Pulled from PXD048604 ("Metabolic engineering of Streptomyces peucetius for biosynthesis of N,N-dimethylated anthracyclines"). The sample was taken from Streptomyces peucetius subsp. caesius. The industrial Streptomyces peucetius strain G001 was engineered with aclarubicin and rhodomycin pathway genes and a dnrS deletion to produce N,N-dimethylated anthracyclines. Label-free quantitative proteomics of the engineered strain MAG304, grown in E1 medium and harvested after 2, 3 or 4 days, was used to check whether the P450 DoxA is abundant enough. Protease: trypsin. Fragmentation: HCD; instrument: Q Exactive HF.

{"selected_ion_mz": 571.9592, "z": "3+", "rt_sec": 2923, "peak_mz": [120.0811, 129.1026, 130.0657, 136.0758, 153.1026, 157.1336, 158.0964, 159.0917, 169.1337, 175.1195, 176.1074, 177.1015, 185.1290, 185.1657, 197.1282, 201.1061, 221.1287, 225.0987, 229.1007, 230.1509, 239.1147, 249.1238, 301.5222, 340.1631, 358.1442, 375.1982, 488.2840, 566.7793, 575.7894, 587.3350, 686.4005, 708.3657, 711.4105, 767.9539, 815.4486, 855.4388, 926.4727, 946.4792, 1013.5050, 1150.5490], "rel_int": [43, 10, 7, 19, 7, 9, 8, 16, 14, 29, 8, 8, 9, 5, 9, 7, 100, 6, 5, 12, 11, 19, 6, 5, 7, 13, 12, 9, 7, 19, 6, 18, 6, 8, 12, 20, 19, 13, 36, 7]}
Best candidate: TFITTHSAFGYLAER 99%
Modified residues: none | Formula: C79H116N20O23 | Calculated monoisotopic mass: 1712.8522 Da | Intensity explained: 67% | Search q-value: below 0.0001 | Protein match: Metal ABC transporter substrate-binding protein (OGH68_11365, A0ABY6I4X5) | Organism: Streptomyces peucetius | Measured neutral mass: 1712.856 Da | Order not fixed by the main ion series: T1-F2, I3-T5, G10-Y11, A13-E14
Labelled peaks: immonium F (120.0811) | immonium Y (136.0758) | internal LA-CO (157.1336) | y1 (175.1195) | internal LA (185.1290) | a2 (221.1287) | internal HS (225.0987) | internal TH (239.1147) | b2 (249.1238) | internal TTH (340.1631) | y3 (375.1982) | y4 (488.2840) | y10-H2O++ (566.7793) | y10++ (575.7894) | y6 (708.3657) | y7 (855.4388) | y8 (926.4727) | y9 (1013.5050) | y10 (1150.5490)